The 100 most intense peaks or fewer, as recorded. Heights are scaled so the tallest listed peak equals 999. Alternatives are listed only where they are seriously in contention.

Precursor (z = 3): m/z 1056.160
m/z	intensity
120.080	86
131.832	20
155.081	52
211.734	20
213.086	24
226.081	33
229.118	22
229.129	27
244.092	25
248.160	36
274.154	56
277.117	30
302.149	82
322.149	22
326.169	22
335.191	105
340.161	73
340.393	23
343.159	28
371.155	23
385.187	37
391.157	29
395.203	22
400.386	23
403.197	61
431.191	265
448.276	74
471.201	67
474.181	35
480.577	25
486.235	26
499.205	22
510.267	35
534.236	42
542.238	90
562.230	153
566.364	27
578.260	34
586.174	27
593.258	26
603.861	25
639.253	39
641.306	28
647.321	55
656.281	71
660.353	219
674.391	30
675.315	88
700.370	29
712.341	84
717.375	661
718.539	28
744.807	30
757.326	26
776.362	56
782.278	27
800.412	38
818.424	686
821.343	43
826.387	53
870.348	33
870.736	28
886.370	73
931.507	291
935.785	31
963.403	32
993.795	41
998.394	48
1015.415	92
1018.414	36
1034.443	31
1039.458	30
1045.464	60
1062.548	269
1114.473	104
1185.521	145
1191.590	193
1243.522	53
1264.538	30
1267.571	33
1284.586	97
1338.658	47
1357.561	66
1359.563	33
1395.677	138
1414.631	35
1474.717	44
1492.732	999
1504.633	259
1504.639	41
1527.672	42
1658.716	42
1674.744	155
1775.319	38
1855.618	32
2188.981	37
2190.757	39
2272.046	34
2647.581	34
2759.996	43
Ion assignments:
y2 +TK	248.160
y3 +S	335.191
y4 +L	448.276
y6 +PD	660.353
y7 +G	717.375
y8 +T	818.424
y9 +I	931.507
y10 +M	1062.548
y11 +E	1191.590
y12 +F	1338.658
y13 +G	1395.677
y14 +P	1492.732
b6	510.267
b7 +M	641.306
b8 +A	712.341
b9 +N	826.387
b12 +TEE	1185.521
b13 +V	1284.586
b15 +EN	1527.672
b16 +F	1674.744
y8-H2O	800.412
y14-H2O	1474.717
b11-NH3	1039.458
b13-NH3	1267.571
int. PG	155.081
int. PD	213.086
int. EN-H2O	226.081
int. EV	229.118
int. EN	244.092
int. FE	277.117
int. FPG	302.149
int. PDL	326.169
int. PGGQ	340.161
int. VEN	343.159
int. TGPD	371.155
int. ENF	391.157
int. MITG	403.197
int. PGFE	431.191
int. PGGQM	471.201
int. NTEE	474.181
int. PGGQMA	542.238
int. PGFEM	562.230
int. PGFEMI	675.315
imm F	120.080
Peptide matches:
  GIPGGQMANTEEVENFPGFEMITGPDLSTK - firm
Elemental formula: C137H212N34O48S2; Share of listed intensity explained: 71%; Precursor neutral mass: 3165.458 Da; Residues the ladder does not order: G1-Q6, T10-E12, E14-N15, P25-D26, T29-K30

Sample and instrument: Sample from Staphylococcus aureus. The digestion used trypsin. The instrument was Q Exactive.